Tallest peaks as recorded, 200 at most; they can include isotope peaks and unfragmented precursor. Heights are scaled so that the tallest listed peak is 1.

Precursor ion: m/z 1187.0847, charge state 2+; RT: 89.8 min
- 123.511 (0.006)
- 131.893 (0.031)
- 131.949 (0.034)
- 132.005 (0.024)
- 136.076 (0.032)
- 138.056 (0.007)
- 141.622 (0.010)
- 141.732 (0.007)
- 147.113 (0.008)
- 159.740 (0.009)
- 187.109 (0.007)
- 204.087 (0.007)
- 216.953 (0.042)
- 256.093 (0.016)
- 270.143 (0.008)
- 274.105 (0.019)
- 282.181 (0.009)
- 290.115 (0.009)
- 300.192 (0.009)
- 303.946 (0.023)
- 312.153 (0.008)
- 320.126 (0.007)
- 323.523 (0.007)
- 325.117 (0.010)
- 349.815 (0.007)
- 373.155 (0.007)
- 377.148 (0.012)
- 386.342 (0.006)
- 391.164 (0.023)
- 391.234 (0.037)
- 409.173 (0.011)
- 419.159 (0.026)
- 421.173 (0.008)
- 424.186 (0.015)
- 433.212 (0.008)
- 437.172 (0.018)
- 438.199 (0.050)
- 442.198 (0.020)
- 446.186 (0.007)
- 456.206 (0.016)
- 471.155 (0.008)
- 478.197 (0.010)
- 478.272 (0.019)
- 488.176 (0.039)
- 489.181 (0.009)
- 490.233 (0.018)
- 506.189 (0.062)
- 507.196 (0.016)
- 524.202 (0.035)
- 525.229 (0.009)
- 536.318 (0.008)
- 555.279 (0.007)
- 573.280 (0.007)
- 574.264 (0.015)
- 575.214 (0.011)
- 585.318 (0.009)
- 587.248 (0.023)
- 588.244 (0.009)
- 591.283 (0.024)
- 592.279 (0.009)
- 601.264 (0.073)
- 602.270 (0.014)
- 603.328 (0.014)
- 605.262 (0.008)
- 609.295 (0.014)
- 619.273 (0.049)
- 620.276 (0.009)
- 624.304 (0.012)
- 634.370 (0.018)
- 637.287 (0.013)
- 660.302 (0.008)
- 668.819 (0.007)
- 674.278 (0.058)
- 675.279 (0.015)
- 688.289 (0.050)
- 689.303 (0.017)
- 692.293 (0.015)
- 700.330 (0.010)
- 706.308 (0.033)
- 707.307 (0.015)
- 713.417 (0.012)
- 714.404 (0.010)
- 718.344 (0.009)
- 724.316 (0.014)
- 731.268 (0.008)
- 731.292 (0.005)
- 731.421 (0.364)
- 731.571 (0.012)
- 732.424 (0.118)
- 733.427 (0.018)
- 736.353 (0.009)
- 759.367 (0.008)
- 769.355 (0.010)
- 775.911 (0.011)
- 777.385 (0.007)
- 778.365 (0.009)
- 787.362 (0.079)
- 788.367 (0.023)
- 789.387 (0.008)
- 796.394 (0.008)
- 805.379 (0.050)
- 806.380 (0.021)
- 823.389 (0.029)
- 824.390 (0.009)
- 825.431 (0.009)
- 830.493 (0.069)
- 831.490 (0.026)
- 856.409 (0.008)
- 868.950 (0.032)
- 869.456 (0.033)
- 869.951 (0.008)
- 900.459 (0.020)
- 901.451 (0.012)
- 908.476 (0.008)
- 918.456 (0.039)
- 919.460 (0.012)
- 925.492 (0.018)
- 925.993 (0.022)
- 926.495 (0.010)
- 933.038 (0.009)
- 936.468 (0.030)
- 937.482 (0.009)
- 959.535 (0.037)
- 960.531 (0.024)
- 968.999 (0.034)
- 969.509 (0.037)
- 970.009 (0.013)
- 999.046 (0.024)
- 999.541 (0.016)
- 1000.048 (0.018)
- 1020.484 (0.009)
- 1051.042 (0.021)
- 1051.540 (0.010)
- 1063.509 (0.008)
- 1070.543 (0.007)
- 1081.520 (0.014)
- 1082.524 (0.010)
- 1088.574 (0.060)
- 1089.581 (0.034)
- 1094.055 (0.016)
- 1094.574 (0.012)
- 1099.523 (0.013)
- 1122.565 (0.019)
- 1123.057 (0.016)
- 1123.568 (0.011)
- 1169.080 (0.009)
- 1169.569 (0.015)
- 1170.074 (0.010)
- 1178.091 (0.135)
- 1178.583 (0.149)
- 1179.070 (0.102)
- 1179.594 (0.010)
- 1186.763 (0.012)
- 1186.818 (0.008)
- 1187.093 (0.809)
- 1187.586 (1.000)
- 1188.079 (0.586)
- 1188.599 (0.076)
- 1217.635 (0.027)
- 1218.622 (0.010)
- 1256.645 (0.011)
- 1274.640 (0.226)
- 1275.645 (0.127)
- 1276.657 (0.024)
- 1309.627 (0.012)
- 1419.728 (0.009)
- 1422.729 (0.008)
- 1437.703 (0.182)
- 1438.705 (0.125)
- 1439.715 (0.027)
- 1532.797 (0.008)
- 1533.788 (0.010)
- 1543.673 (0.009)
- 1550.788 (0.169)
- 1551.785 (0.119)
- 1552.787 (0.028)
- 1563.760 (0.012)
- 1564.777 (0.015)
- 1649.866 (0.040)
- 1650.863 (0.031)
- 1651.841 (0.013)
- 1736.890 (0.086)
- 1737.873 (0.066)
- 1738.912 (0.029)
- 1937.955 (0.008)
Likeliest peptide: EGSYSISVLYGEEEVPRSPFK (prob. 99%)
Mods: none; Elemental formula: C107H161N25O36; Calculated mass: 2372.1536 Da; Explained intensity: 76%; Cleavages seen: 19 of 20; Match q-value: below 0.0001; Source protein: Filamin-A (Flna, Q8BTM8); Measured neutral mass: 2372.155 Da; Residues the ladder does not order: P19-F20
Peak identities:
147.113  y1
391.234  y3
478.272  y4
634.370  y5
731.421  y6
830.493  y7
959.535  y8
1088.574  y9
1217.635  y10
1274.640  y11
1437.703  y12
1550.788  y13
775.911  y13 2+
1649.866  y14
825.431  y14 2+
1736.890  y15
868.950  y15 2+
925.492  y16 2+
968.999  y17 2+
1094.055  y19 2+
1122.565  y20 2+
274.105  b3
437.172  b4
524.202  b5
637.287  b6
724.316  b7
823.389  b8
936.468  b9
1099.523  b10
1543.673  b14
713.417  y6-H2O
714.404  y6-NH3
1256.645  y11-H2O
1532.797  y13-H2O
256.093  b3-H2O
419.159  b4-H2O
506.189  b5-H2O
619.273  b6-H2O
706.308  b7-H2O
805.379  b8-H2O
918.456  b9-H2O
1081.520  b10-H2O
409.173  a4
908.476  a9
1178.091  parent-H2O 2+
1187.093  parent 2+
187.109  SV internal
282.181  ISV-H2O internal
300.192  ISV internal
585.318  PRSPF internal
136.076  imm. Y
507.196  b5-H2O isotope
620.276  b6-H2O isotope
707.307  b7-H2O isotope
732.424  y6 isotope
733.427  y6 2nd isotope
806.380  b8-H2O isotope
824.390  b8 isotope
831.490  y7 isotope
869.456  y15 2+ isotope
869.951  y15 2+ 2nd isotope
919.460  b9-H2O isotope
925.993  y16 2+ isotope
926.495  y16 2+ 2nd isotope
960.531  y8 isotope
969.509  y17 2+ isotope
970.009  y17 2+ 2nd isotope
1082.524  b10-H2O isotope
1089.581  y9 isotope
1178.583  parent-H2O 2+ isotope
1187.586  parent 2+ isotope
1188.079  parent 2+ 2nd isotope
1275.645  y11 isotope
1276.657  y11 2nd isotope
1438.705  y12 isotope
1439.715  y12 2nd isotope
1533.788  y13-H2O isotope
1551.785  y13 isotope
1552.787  y13 2nd isotope
1650.863  y14 isotope

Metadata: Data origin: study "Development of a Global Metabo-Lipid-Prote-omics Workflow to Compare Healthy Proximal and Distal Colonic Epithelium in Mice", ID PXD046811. Sample species: Mus musculus. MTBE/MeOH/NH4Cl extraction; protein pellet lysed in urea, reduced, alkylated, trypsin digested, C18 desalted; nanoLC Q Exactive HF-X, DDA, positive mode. Sample conditions: genotype: wild type; health: healthy. Enzymatic digestion was performed using trypsin. The mass spectrometer used was Q Exactive HF-X, with HCD as the fragmentation method.